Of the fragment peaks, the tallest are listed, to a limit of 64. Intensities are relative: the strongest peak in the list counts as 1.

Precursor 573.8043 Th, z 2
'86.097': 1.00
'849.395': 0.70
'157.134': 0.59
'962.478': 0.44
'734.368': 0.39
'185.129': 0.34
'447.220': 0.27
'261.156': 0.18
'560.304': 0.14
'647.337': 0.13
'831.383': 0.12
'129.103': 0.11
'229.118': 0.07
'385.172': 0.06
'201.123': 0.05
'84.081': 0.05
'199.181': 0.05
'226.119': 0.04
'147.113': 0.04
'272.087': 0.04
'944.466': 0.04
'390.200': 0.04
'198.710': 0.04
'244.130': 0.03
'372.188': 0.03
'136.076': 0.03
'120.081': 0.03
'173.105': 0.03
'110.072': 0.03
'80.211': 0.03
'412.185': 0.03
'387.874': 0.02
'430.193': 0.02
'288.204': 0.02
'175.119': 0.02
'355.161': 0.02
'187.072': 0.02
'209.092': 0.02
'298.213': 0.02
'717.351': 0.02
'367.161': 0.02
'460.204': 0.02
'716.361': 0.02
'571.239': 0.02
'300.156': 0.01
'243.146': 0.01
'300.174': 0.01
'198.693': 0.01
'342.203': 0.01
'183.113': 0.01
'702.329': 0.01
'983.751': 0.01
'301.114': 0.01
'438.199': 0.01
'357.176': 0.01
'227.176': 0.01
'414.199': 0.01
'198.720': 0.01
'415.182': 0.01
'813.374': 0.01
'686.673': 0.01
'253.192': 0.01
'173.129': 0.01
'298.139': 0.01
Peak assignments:
y1 +K 147.113
y2 +N 261.156
y3 +E 390.200
y4 +G 447.220
y5 +L 560.304
y6 +S 647.337
y7 +S 734.368
y8 +D 849.395
y9 +I 962.478
b2 +AL 185.129
b3 +I 298.213
y1-H2O 129.103
y2-H2O 243.146
y2-NH3 244.130
y3-H2O 372.188
y4-NH3 430.193
y7-H2O 716.361
y8-H2O 831.383
y9-H2O 944.466
a2 157.134
int SL-CO 173.129
int SL-H2O 183.113
int GE 187.072
int LI-CO 199.181
int SL 201.123
int LI 227.176
int ID 229.118
int LGE 300.156
int GEN 301.114
int LID 342.203
int LGEN 414.199
imm K-NH3 84.081
imm L/I 86.097
Putative IDs:
- ALIDSSLGENK (99%)
Modified residues: none
Intensity explained: 88%
Precursor neutral mass: 1145.594 Da
Residues whose order the peaks leave open: A1-L2

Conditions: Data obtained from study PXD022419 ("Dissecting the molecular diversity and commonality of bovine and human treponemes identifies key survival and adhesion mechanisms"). Experimental condition: organism: Treponema phagedenis; material: cell pellet. Protease: trypsin. Acquisition was done on Q Exactive.